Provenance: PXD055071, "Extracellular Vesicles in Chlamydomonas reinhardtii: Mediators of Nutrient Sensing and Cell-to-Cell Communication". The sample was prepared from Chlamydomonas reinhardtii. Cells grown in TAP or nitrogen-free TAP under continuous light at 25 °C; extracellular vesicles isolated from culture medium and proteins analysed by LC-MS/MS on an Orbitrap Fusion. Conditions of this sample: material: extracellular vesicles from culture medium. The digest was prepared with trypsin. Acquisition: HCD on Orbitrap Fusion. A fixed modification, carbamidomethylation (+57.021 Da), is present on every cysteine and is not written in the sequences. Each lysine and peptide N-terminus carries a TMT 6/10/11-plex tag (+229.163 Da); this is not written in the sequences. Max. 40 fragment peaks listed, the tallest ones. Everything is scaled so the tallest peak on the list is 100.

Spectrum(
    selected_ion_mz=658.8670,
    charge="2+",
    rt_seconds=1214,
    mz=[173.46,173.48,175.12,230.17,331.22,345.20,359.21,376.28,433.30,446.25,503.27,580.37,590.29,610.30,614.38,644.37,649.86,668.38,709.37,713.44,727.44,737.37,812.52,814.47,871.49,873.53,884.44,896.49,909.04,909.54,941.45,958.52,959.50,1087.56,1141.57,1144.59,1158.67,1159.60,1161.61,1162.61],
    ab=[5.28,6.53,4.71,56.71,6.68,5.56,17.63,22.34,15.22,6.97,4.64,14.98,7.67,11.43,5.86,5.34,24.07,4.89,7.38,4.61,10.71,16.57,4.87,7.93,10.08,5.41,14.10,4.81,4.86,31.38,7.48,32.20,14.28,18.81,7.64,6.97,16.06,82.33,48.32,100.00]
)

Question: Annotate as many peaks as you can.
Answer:
y1+ +K: 376.28
y2+ +G: 433.30
y3+ +F: 580.37
y4+ +F: 727.44
y5+ +S: 814.47
y6+ +G: 871.49
y7+ +S: 958.52
b1+ +E: 359.21
b2+ +S: 446.25
b3+ +G: 503.27
b4+ +S: 590.29
b5+ +F: 737.37
b6+ +F: 884.44
b7+ +G: 941.45
a1+: 331.22
prec-H2O++: 649.86
cleaved tag: 230.17

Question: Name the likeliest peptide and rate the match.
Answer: ESGSFFGK (confidence 99%)

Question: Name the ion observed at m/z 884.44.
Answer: Peak at m/z 884.44, assigned b6+: the first 6 residues (ESGSFF), charge 1+.

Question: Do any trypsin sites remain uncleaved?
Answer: It has none.